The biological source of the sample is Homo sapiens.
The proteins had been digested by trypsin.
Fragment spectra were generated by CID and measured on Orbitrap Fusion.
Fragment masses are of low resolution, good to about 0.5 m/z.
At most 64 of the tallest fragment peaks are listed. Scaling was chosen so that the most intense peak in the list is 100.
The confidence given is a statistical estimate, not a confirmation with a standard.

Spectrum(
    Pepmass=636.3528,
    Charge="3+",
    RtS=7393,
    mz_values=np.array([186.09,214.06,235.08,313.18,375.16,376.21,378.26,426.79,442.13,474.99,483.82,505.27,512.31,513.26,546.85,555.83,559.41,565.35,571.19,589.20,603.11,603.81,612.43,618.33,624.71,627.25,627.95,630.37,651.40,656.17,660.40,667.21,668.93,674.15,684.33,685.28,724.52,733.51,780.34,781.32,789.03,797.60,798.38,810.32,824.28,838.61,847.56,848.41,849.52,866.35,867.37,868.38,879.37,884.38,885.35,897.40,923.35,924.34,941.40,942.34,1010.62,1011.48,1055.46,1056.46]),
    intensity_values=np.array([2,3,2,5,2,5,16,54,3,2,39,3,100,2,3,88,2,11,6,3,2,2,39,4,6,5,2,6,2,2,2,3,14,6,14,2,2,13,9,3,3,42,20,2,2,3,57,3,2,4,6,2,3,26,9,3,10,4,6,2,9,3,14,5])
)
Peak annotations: y1 376.21, y2 505.27, y3 618.33, y4++ 378.26, y5++ 426.79, y6++ 483.82, y7++ 512.31, y8++ 555.83, y9++ 612.43, y10++ 668.93, y11++ 733.51, y12++ 797.60, y13++ 847.56, y13+++ 565.35, b2 214.06, b3 313.18, b4 442.13, b5 571.19, b6 684.33, b8 884.38, b9 941.40, b10 1055.46, b7-NH3 780.34, b8-H2O 866.35, b8-NH3 867.37, b9-H2O 923.35, b6 isotope 685.28, b7-NH3 isotope 781.32, b8-NH3 isotope 868.38, b8 isotope 885.35, b9-H2O isotope 924.34, b9 isotope 942.34, b10 isotope 1056.46
Candidates, best first:
  NVVEELLSGNPHIEK[+229.1629], probability 99%
Calculated mass: 1906.0363 Da; Intensity explained: 85%; Bonds covered: 13 of 14; Source protein: Calcineurin B homologous protein 3 (TESC, Q96BS2); Neutral mass: 1906.037 Da; Stretches of unproven order: N1-V2